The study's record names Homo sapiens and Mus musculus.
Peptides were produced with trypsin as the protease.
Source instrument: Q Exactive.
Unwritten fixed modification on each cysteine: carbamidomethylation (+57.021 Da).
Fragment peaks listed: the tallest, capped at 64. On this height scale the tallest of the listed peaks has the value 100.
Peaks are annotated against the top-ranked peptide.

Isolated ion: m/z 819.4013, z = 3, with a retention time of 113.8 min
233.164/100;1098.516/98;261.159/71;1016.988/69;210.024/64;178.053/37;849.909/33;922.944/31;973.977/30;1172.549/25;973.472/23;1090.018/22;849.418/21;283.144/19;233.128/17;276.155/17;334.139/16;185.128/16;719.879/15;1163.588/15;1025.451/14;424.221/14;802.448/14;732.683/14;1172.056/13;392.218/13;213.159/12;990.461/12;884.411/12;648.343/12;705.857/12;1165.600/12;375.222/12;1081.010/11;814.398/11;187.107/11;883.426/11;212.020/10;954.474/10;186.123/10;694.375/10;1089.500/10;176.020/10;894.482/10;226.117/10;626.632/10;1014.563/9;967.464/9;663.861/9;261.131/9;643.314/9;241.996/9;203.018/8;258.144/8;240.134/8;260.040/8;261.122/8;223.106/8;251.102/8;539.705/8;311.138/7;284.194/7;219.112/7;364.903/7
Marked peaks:
* 219.112 = internal FA
* 223.106 = internal YS-28
* 233.164 = a2
* 251.102 = internal YS
* 258.144 = y2-18
* 261.159 = b2
* 276.155 = y2
* 283.144 = internal FY-28
* 311.138 = internal FY
* 375.222 = y3
* 424.221 = b3
* 648.343 = y11^2+
* 694.375 = y6
* 705.857 = y12^2+
* 732.683 = y19^3+
* 849.418 = y15^2+
* 922.944 = y16^2+
* 973.472 = y17^2+
* 973.977 = y17^2+ isotope
* 1016.988 = y18^2+
* 1089.500 = y19-18^2+
* 1090.018 = y19-17^2+
* 1098.516 = y19^2+
* 1172.056 = y20^2+
* 1172.549 = y20^2+ isotope
Peptide candidates:
1) LFYSTFATDDRKEGMTAFVEK (high, 99%)
Mods: none | Chemical formula: C111H166N26O35S | Calculated mass: 2455.1730 Da | Precursor error: +3.7 ppm | Bond coverage: 11 of 20 | Protein match: Enoyl-CoA hydratase, mitochondrial (ECHS1, P30084) | Location: 262-282 | Protein's organism: Homo sapiens | Precursor neutral mass: 2455.182 Da | Order taken from the database: A7-D9, R11-M15, T16-F18, E20-K21